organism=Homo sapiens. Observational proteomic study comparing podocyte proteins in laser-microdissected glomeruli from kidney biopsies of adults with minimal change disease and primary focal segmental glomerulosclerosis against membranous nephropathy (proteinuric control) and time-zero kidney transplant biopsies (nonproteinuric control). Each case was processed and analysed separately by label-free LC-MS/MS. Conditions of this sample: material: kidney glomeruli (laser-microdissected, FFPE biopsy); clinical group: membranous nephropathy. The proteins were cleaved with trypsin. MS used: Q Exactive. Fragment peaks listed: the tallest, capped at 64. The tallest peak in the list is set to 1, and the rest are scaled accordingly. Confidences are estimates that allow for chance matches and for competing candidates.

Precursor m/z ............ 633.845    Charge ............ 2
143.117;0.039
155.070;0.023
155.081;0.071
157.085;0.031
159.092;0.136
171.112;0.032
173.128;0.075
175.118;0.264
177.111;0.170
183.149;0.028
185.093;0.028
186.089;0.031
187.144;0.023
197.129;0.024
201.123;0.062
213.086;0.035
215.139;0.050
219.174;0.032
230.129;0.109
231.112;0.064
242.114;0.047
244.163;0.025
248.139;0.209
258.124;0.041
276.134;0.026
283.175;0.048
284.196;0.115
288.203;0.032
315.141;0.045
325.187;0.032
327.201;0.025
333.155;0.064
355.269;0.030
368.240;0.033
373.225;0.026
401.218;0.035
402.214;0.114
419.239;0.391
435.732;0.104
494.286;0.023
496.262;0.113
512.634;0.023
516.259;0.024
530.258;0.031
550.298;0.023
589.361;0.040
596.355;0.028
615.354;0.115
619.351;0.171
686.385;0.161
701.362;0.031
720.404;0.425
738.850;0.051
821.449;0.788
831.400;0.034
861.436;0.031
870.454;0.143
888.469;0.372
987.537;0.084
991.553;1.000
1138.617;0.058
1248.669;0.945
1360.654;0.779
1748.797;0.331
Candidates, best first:
  QFGLTTSIPFR 99%
Elemental formula: C59H91N15O16
Explained intensity: 46%
Bonds covered: 8 of 10
Source protein: Laminin subunit alpha-2 (LAMA2, P24043)
Protein's organism: Homo sapiens
Precursor neutral mass: 1265.675 Da
Order not fixed by the main ion series: S7-I8, P9-F10
Interpreted peaks: 175.12 y1 +R, 419.24 y3 +PF, 619.35 y5 +SI, 720.40 y6 +T, 821.45 y7 +T, 991.55 y9 +GL, 1138.62 y10 +F, 276.13 b2 +QF, 333.16 b3 +G, 402.21 y3-NH3, 258.12 b2-H2O, 315.14 b3-H2O, 530.26 b5-NH3, 248.14 a2, 143.12 internal GL-CO, 171.11 internal GL, 173.13 internal SI-CO, 187.14 internal LT-CO, 197.13 internal LT-H2O, 201.12 internal SI, 215.14 internal LT